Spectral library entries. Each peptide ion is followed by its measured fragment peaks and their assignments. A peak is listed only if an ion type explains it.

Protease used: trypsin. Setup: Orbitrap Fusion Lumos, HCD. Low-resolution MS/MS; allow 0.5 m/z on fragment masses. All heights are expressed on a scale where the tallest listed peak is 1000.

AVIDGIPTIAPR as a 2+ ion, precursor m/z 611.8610
171.08|130[b2]  272.08|28[y2]  284.15|38[b3]  327.90|55[y6²⁺]
343.17|90[y3]  371.20|75[a4]  399.26|35[b4]  428.29|54[a5]
456.24|132[b5 or y4]  541.33|36[a6]  557.46|40[y5]  569.49|25[b6]
637.32|20[y6-NH3]  654.45|1000[y6]  655.42|310[y6 iso1]  824.56|201[y8]
825.57|69[y8 iso1]  939.56|312[y9]  940.55|91[y9 iso1]  1052.64|140[y10]
1053.64|89[y10 iso1]
ID confidence: 99%

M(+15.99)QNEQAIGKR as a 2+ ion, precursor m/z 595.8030
175.12|198[y1]  259.07|53[b2-NH3]  276.08|214[b2]  303.23|51[y2]
360.28|449[y3]  361.27|55[y3 iso1]  372.25|59[b3-H2O]  390.25|91[b3]
458.45|103[y8²⁺]  473.37|238[y4]  474.25|40[y4 iso1]  544.44|408[y5]
545.49|94[y5 iso1]  630.30|38[b5-NH3]  655.40|86[y6-NH3]  672.48|387[y6]
673.38|136[y6 iso1]  718.28|77[b6]  783.51|53[y7-H2O]  801.50|414[y7]
802.51|185[y7 iso1]  831.41|39[b7]  898.48|189[y8-NH3]  899.55|66[y8-NH3 iso1]
915.55|1000[y8]  916.55|452[y8 iso1]  1043.58|161[y9]  1044.62|74[y9 iso1]
ID confidence: 99%

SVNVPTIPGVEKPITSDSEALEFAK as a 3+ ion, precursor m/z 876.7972
159.09|161[a2]  169.13|35[b2-H2O]  187.08|206[b2]  218.13|30[y2]
301.13|605[b3]  365.21|89[y3]  372.24|201[a4]  383.20|148[b4-NH3]
384.22|39[b4-NH3 iso1]  400.15|159[b4]  401.20|43[b4 iso1]  494.32|45[y4]
607.46|30[y5]  678.35|38[y6]  694.41|30[b7-NH3]  894.54|75[y8]
895.44|35[y8 iso1]  959.78|1000[y18²⁺]  1016.00|40[y19²⁺]  1115.48|977[y21²⁺]
1164.81|27[y22²⁺]  1407.79|419[y13]  1408.77|260[y13 iso1]  1535.86|61[y14]
1536.92|48[y14 iso1]  1820.96|42[y17]  1918.06|93[y18]
ID confidence: 99%

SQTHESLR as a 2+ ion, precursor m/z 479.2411
158.09|21[y1-NH3]  175.10|105[y1]  188.20|21[a2]  199.12|64[b2-NH3]
216.14|344[b2]  288.31|23[y2]  300.16|25[b3-NH3]  317.21|70[b3]
321.33|325[y5²⁺]  362.86|121[y6-H2O²⁺]  371.87|432[y6²⁺]  375.27|205[y3]
376.33|44[y3 iso1]  470.48|435[parent-H2O²⁺]  486.32|26[y4-H2O]  504.32|446[y4]
505.31|104[y4 iso1]  583.33|48[b5]  584.25|14[b5 iso1]  641.39|537[y5]
642.34|215[y5 iso1]  670.29|23[b6]  724.45|45[y6-H2O]  725.41|52[y6-NH3]
742.43|1000[y6]  743.38|449[y6 iso1]
ID confidence: 99%

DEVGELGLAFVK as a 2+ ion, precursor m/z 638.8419
217.12|484[a2]  245.13|831[b2]  344.14|134[b3]  383.15|87[b4-H2O]
393.20|204[y3]  401.15|68[b4]  464.27|194[y4]  465.29|51[y4 iso1]
530.29|87[b5]  577.33|97[y5]  634.46|387[y6]  635.39|142[y6 iso1]
747.51|329[y7]  748.43|192[y7 iso1]  876.47|87[y8]  915.63|48[y9-H2O]
933.59|1000[y9]  934.57|398[y9 iso1]  1032.64|305[y10]  1033.53|206[y10 iso1]
ID confidence: 99%